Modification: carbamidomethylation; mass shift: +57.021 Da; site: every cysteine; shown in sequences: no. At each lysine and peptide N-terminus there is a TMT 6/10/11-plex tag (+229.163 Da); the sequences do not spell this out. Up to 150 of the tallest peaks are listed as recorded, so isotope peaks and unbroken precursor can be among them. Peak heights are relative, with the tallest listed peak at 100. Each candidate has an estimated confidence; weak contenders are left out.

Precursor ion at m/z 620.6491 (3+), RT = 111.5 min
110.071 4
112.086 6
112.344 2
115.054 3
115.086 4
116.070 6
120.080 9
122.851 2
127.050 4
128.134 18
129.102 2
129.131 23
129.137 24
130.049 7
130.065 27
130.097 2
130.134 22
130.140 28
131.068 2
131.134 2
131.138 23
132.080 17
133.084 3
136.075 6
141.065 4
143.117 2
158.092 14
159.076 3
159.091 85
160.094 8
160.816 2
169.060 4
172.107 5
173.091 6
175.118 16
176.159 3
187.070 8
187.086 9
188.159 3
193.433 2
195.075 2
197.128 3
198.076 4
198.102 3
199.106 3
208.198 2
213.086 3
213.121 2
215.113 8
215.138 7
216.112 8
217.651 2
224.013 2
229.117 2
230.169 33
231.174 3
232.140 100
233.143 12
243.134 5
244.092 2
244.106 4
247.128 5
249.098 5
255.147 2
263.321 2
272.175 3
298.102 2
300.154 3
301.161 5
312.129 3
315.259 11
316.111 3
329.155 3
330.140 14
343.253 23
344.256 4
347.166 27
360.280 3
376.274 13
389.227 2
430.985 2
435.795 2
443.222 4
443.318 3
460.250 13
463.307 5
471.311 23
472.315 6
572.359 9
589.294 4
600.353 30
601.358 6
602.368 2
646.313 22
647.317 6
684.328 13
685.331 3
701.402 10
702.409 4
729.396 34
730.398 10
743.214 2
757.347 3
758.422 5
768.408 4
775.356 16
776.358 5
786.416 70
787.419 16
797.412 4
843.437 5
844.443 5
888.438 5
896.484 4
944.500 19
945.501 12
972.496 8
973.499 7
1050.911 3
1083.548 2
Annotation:
y1+	175.118
y2+	232.140
y3+	347.166
y4+	460.250
y5+	589.294
y6+	646.313
y7+	775.356
y8+	888.438
b1+	343.253
b2+	471.311
b3+	600.353
b4+	729.396
b5+	786.416
b6+	972.496
y1-NH3+	158.092
y2-NH3+	215.113
y3-H2O+	329.155
y3-NH3+	330.140
y4-NH3+	443.222
y7-H2O+	757.347
b5-H2O+	768.408
a1+	315.259
a2+	443.318
a3+	572.359
a4+	701.402
a5+	758.422
a6+	944.500
int. EG-CO	159.076
int. EG-H2O	169.060
int. EG	187.070
int. LE-CO	215.138
int. GW-CO	216.112
int. LN[+0.9840]	229.117
int. LE	243.134
int. GW	244.106
int. EEG-H2O	298.102
int. LEG	300.154
int. EEG	316.111
Imm-R-NH3	112.086
Imm-W	159.091
intact tag	230.169
tag reporter	128.134
tag reporter	129.131
tag reporter	129.137
tag reporter	130.134
tag reporter	130.140
tag reporter	131.134
tag reporter	131.138
Imm-W isotope	160.094
intact tag isotope	231.174
y2+ isotope	233.143
b1+ isotope	344.256
b2+ isotope	472.315
b3+ isotope	601.358
y6+ isotope	647.317
a4+ isotope	702.409
b4+ isotope	730.398
y7+ isotope	776.358
b5+ isotope	787.419
a6+ isotope	945.501
b6+ isotope	973.499
Proposed peptides:
1. LQEEGWLEGELN[+0.9840]GR	0.99
Formula: C78[13C]4H127N20[15N]O28 | Calculated mass: 1858.9264 Da | Matched intensity: 78% | Taxon: Homo sapiens

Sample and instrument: This one is from Homo sapiens. Recorded for this sample: strain: KKU-100; material: biliary tract cancer cells; extract: whole proteome. Proteolysis was carried out with trypsin. For these measurements the instrument was Q Exactive.